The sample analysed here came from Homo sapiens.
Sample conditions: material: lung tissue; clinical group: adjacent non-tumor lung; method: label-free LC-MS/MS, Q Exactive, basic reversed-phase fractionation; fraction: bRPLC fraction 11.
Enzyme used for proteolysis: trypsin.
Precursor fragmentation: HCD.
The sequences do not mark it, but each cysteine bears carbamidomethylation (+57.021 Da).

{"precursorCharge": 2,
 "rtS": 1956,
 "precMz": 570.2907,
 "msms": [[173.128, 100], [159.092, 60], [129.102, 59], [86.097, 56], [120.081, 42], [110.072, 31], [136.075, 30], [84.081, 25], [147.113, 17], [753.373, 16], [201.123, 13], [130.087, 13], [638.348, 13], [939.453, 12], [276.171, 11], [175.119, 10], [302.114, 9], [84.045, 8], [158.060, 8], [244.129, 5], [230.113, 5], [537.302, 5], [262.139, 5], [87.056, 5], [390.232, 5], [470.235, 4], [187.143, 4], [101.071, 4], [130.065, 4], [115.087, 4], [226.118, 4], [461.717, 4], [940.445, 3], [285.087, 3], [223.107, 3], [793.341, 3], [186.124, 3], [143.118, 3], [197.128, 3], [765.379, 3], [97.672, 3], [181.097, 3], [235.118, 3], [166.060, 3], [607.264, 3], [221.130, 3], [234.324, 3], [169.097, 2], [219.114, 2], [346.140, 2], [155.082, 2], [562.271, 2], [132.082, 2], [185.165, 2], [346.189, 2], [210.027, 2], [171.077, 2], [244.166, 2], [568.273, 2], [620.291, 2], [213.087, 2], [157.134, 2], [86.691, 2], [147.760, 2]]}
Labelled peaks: y1 (147.11), y2 (262.14), y3 (390.23), y4 (537.30), y5 (638.35), y6 (753.37), y7 (939.45), y7^2 (470.24), b2 (201.12), y1-H2O (129.10), y1-NH3 (130.09), y2-H2O (244.13), y7-NH3^2 (461.72), a2 (173.13), int(FK) (276.17), int(WD) (302.11), immonium K-NH3 (84.08), immonium L/I (86.10), immonium F (120.08), immonium W (159.09)
Rank 1: SLWDTFKDK, probability 99%
Theoretical neutral mass: 1138.5659 Da | Precursor mass error: +0.9 ppm | Protein match: Collagen alpha-5(VI) chain (COL6A5, A8TX70) | Precursor neutral mass: 1138.567 Da